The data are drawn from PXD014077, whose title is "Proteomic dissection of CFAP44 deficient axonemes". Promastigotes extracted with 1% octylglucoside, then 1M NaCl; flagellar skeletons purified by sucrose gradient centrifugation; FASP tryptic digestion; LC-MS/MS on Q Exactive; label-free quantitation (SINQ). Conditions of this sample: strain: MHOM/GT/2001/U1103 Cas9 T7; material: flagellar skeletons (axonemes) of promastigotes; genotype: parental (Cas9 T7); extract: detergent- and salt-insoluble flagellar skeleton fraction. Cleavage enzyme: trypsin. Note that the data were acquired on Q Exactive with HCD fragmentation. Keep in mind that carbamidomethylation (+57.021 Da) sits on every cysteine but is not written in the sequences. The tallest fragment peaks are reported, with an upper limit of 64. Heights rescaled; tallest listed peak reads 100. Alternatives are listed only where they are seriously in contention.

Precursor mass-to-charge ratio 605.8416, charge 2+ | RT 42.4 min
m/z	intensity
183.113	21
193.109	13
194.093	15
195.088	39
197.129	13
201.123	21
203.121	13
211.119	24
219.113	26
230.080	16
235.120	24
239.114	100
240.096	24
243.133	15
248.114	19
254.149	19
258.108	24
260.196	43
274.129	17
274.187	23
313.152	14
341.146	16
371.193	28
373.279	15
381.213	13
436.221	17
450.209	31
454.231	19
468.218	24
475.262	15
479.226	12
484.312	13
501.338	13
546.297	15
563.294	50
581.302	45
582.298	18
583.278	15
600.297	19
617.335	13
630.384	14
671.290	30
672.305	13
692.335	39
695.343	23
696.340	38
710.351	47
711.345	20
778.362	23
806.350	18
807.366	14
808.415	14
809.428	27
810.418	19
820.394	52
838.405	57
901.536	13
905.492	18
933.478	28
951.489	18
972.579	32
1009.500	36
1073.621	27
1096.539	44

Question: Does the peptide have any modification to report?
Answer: No, nothing to report.

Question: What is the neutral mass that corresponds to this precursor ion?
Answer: That works out to 1209.669 Da: (m/z − 1.00728) × 2.

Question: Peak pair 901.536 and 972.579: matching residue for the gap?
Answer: The interval measures 71.043 and matches alanine (A), residue mass 71.037.

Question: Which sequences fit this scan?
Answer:
1. HTAGTIEQLLK, probability 0.99

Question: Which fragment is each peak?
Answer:
239.114 → b2
838.405 → b8
820.394 → b8-H2O
563.294 → b6-H2O
710.351 → b7
581.302 → b6
260.196 → y2
692.335 → b7-H2O
972.579 → y9
450.209 → b5-H2O
371.193 → int(IEQ)
933.478 → b9-H2O
1073.621 → y10
468.218 → b5
211.119 → a2
240.096 → int(EQ-H2O)
258.108 → int(EQ)
951.489 → b9
243.133 → int(IE)
373.279 → y3
630.384 → y5
901.536 → y8
501.338 → y4
484.312 → y4-NH3

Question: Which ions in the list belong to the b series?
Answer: b2, b5, b6, b7, b8 and b9.

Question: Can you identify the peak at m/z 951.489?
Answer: Ion b9 is the peak at m/z 951.489: the first 9 residues (HTAGTIEQL), charge 1+.

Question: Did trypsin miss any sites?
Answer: No.

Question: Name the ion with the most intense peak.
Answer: The peak at m/z 239.114 is b2: the first 2 residues (HT), charge 1+.